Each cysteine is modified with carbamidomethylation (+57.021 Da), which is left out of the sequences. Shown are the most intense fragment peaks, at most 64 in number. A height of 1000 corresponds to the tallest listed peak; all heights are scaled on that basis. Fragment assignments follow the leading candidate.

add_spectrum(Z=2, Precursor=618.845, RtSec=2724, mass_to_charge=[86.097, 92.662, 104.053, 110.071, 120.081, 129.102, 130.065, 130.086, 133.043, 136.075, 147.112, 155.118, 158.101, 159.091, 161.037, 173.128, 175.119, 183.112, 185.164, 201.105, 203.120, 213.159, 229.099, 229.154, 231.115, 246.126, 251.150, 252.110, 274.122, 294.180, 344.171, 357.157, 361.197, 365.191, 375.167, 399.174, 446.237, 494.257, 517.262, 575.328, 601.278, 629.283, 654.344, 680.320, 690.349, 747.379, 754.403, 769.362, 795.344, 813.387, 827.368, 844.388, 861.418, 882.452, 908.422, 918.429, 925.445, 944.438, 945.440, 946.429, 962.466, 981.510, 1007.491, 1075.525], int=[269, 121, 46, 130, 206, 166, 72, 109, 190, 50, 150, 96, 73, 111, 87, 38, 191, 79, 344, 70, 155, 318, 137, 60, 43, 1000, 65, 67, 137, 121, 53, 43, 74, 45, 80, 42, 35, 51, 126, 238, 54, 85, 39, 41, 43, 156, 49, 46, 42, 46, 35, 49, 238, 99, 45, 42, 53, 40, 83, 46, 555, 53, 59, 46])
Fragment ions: none made
Peptide matches: no reliable match

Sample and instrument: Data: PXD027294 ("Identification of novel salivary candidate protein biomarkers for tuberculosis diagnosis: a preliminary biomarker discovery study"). Taxon: Homo sapiens. Sample details: material: saliva. Protease used: trypsin. Instrument used: Q Exactive. Fragmentation used: HCD.